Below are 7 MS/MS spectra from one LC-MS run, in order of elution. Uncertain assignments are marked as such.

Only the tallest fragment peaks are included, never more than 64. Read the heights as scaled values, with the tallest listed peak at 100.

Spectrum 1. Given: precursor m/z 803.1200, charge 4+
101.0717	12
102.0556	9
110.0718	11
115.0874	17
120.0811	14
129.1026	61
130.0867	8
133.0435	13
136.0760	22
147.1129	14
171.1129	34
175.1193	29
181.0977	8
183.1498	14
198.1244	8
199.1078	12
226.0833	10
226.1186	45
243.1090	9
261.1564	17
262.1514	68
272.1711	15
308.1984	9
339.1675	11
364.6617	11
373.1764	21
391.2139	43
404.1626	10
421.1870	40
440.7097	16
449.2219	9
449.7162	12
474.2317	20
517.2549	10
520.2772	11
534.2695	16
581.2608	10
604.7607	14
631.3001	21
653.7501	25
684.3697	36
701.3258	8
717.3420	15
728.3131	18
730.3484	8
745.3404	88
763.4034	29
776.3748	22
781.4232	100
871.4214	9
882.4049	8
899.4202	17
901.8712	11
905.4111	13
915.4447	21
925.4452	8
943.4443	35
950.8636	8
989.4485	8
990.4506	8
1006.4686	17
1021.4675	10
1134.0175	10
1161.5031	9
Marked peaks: 147.1129 y(1), 261.1564 y(2), 421.1870 y(3), 534.2695 y(4), 776.3748 y(6), 905.4111 y(7), 1006.4686 y(8), 517.2549 b(4), 631.3001 b(5), 745.3404 b(6), 373.1764 b(6)++, 943.4443 b(8), 1021.4675 b(27)+++, 129.1026 y(1)-H2O, 130.0867 y(1)-NH3, 404.1626 y(3)-NH3, 989.4485 y(8)-NH3, 728.3131 b(6)-NH3, 364.6617 b(6)-NH3++, 925.4452 b(8)-H2O, 915.4447 a(8), 101.0717 imm Q, 102.0556 imm E, 120.0811 imm F, 133.0435 imm C(cam), 990.4506 y(8)-NH3 M+1
Proposed peptide: SRLC[Carbamidomethyl]NNPTPQFGGKDC[Carbamidomethyl]VGDVTENQIC[Carbamidomethyl]NK at M+1 - 0.90

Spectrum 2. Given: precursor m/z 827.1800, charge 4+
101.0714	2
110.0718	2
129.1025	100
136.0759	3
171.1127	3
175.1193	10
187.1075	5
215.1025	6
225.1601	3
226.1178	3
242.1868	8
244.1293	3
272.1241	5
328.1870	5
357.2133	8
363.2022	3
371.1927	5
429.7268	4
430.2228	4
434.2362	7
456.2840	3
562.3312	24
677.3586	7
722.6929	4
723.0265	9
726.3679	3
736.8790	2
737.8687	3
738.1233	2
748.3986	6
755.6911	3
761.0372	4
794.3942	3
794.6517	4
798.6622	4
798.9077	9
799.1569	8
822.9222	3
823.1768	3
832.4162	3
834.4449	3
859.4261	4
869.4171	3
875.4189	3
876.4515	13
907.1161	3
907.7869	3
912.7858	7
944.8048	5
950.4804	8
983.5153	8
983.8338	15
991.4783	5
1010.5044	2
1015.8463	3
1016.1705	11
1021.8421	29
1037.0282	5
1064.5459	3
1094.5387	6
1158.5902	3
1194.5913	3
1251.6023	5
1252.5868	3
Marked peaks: 175.1193 y(1), 363.2022 y(3), 434.2362 y(4), 562.3312 y(5), 677.3586 y(6), 748.3986 y(7), 876.4515 y(8), 991.4783 y(9), 722.6929 y(18)+++, 761.0372 y(19)+++, 832.4162 y(21)+++, 912.7858 y(23)+++, 950.4804 y(24)+++, 983.5153 y(25)+++, 1021.8421 y(26)+++, 1064.5459 y(27)+++, 798.6622 y(27)++++, 242.1868 b(2), 357.2133 b(3), 456.2840 b(4), 1010.5044 b(26)+++, 859.4261 y(8)-NH3, 429.7268 y(8)-H2O++, 430.2228 y(8)-NH3++, 225.1601 b(2)-NH3, 187.1075 int. DV-CO, 215.1025 int. DV, 244.1293 int. KD, 328.1870 int. DVL, 101.0714 imm Q, 136.0759 imm Y, 723.0265 y(18)+++ M+1, 798.9077 y(27)++++ M+1, 799.1569 y(27)++++ M+2
Proposed peptide: LKDVLLQVDDERRNAEQYKDQADKASTR at M+1 - 0.90

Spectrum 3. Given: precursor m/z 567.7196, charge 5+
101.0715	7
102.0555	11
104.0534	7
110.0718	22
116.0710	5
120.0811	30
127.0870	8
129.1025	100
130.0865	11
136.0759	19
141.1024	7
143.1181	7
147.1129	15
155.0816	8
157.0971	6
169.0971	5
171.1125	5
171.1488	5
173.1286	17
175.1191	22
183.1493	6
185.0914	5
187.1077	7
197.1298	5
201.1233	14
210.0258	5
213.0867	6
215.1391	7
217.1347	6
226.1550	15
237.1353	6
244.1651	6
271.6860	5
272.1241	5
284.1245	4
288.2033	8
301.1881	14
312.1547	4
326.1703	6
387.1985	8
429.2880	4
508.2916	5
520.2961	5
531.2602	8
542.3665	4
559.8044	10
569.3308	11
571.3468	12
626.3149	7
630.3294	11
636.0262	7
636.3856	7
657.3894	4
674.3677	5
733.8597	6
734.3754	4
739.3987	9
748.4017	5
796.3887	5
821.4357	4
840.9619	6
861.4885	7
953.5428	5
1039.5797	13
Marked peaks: 147.1129 y(1), 244.1651 y(2), 301.1881 y(3), 429.2880 y(4), 542.3665 y(5), 271.6860 y(5)++, 657.3894 y(6), 1039.5797 y(10), 520.2961 y(10)++, 840.9619 y(16)++, 953.5428 y(18)++, 636.0262 y(18)+++, 531.2602 b(5), 630.3294 b(6), 129.1025 y(1)-H2O, 130.0865 y(1)-NH3, 226.1550 y(2)-H2O, 272.1241 int. GDV, 284.1245 int. GPE, 326.1703 int. PEV, 626.3149 int. PKVEGD, 102.0555 imm E, 104.0534 imm M
Proposed peptide: MKGDVVVSLPKVEGDLKGPEVDIKGPK - 0.90

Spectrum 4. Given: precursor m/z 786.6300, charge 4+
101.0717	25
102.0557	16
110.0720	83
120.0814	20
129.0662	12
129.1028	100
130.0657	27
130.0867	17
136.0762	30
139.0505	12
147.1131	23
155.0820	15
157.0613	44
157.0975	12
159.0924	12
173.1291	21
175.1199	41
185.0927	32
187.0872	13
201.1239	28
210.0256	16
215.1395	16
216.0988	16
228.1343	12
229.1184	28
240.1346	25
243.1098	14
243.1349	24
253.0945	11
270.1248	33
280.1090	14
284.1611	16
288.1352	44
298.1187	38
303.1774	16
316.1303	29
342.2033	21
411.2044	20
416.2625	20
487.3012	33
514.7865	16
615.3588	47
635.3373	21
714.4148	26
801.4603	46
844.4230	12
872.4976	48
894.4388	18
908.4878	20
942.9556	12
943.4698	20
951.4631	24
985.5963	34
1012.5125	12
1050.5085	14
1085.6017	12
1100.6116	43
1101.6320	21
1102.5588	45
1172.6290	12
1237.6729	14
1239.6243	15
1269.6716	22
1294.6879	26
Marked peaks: 175.1199 y(1), 303.1774 y(2), 416.2625 y(3), 487.3012 y(4), 615.3588 y(5), 801.4603 y(7), 872.4976 y(8), 1100.6116 y(10), 1237.6729 y(11), 1294.6879 y(12), 894.4388 y(16)++, 951.4631 y(17)++, 943.4698 y(25)+++, 316.1303 b(2), 942.9556 y(17)-NH3++, 298.1187 b(2)-H2O, 411.2044 b(3)-H2O, 102.0557 a(1), 288.1352 a(2), 201.1239 int. DL-CO, 215.1395 int. IE-CO, 216.0988 int. NT, 228.1343 int. LN, 229.1184 int. DL, 243.1349 int. IE, 253.0945 int. HD, 101.0717 imm Q, 110.0720 imm H, 136.0762 imm Y, 159.0924 imm W
Proposed peptide: EWIEEKN[Deamidated]QALNTDNYGHDLASVQALQR - 0.55 / EWIEEKNQ[Deamidated]ALNTDNYGHDLASVQALQR - 0.35

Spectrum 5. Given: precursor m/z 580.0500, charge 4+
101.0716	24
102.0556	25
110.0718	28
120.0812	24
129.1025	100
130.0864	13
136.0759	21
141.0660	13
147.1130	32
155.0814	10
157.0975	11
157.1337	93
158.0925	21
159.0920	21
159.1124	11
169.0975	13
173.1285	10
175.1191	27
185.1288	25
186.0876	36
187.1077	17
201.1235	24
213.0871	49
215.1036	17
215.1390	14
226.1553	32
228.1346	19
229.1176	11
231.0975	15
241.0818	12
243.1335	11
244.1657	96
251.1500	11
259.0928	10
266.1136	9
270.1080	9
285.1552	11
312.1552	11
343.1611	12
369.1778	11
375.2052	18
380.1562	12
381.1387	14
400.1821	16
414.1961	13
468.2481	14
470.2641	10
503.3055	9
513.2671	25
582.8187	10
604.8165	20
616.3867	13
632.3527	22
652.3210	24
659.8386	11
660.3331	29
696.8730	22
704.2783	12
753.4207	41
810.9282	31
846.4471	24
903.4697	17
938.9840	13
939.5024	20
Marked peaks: 147.1130 y(1), 244.1657 y(2), 375.2052 y(3), 503.3055 y(4), 616.3867 y(5), 470.2641 y(7)++, 604.8165 y(10)++, 215.1036 b(2), 513.2671 b(5), 129.1025 y(1)-H2O, 130.0864 y(1)-NH3, 226.1553 y(2)-H2O, 659.8386 y(11)-H2O++, 660.3331 y(11)-NH3++, 187.1077 a(2), 270.1080 int. GPD, 285.1552 int. GVQ, 312.1552 int. PDV, 343.1611 int. DIN, 369.1778 int. PDVG, 414.1961 int. DINA, 468.2481 int. PDVGV, 101.0716 imm Q, 110.0718 imm H, 159.0920 imm W
Proposed peptide: VDINAPDVGVQGPDWHLKMPK at M+1 - 0.85

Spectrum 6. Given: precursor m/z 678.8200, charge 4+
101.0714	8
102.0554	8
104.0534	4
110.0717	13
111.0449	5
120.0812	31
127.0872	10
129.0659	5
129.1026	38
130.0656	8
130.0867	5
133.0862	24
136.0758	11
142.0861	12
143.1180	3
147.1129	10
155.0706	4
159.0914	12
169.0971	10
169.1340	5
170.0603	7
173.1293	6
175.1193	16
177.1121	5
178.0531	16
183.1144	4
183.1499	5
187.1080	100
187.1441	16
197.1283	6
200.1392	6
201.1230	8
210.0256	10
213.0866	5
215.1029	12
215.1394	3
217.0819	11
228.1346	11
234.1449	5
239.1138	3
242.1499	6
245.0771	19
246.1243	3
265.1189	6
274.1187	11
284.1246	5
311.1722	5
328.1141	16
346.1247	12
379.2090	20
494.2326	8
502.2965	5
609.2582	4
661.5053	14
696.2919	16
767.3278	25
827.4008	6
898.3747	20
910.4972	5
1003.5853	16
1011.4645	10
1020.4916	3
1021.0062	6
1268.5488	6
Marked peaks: 175.1193 y(1), 379.2090 y(3), 494.2326 y(4), 609.2582 y(5), 696.2919 y(6), 767.3278 y(7), 898.3747 y(8), 1011.4645 y(9), 1268.5488 y(11), 827.4008 y(14)++, 1020.4916 y(17)++, 215.1029 b(2), 187.1080 a(2), 173.1293 int. IS-CO, 183.1144 int. IS-H2O, 187.1441 int. TI-CO, 197.1283 int. TI-H2O, 201.1230 int. IS, 215.1394 int. TI, 217.0819 int. DE-CO, 242.1499 int. QL, 245.0771 int. DE, 246.1243 int. SW-CO, 274.1187 int. SW, 328.1141 int. DET-H2O, 346.1247 int. DET, 101.0714 imm Q, 102.0554 imm E, 104.0534 imm M, 120.0812 imm F, 159.0914 imm W
Proposed peptide: DVDETISWIKEKEQLMASDDFGR - 0.90

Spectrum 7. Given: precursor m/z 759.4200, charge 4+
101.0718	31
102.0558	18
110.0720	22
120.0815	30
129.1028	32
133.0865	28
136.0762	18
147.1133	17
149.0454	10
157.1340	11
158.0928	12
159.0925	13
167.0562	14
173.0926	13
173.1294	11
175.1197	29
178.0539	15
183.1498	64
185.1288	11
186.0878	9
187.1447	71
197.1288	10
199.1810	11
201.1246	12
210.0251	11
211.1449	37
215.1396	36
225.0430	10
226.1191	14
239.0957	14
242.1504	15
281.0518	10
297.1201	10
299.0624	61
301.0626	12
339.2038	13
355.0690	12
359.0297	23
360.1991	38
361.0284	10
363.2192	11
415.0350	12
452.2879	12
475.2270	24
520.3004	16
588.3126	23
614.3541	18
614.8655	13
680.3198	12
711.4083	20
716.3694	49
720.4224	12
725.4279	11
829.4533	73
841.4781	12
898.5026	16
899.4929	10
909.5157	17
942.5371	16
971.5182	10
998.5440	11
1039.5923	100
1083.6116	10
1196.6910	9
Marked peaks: 175.1197 y(1), 360.1991 y(3), 475.2270 y(4), 588.3126 y(5), 716.3694 y(6), 829.4533 y(7), 942.5371 y(8), 1039.5923 y(9), 520.3004 y(9)++, 215.1396 b(2), 1083.6116 b(9), 1196.6910 b(10), 720.4224 b(13)++, 841.4781 b(15)++, 898.5026 b(16)++, 998.5440 b(18)++, 158.0928 y(1)-NH3, 197.1288 b(2)-H2O, 711.4083 b(13)-H2O++, 187.1447 a(2), 157.1340 int. IA-CO, 173.0926 int. AT, 183.1498 int. PI-CO, 185.1288 int. IA, 186.0878 int. NA, 211.1449 int. PI, 242.1504 int. LQ, 452.2879 int. PILQ, 101.0718 imm Q, 102.0558 imm E
Proposed peptide: TIEDLRNKIIAATIENAQ[Deamidated]PILQIDNAR - 0.85 / TIEDLRNKIIAATIEN[Deamidated]AQPILQIDNAR - 0.10

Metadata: Sampled organism(s): Homo sapiens. Sample details: material: peripheral blood mononuclear cells; treatment: untreated control; extract: nuclear proteins; method: Q Exactive LC-MS/MS. Digested with trypsin. Frag. method: HCD.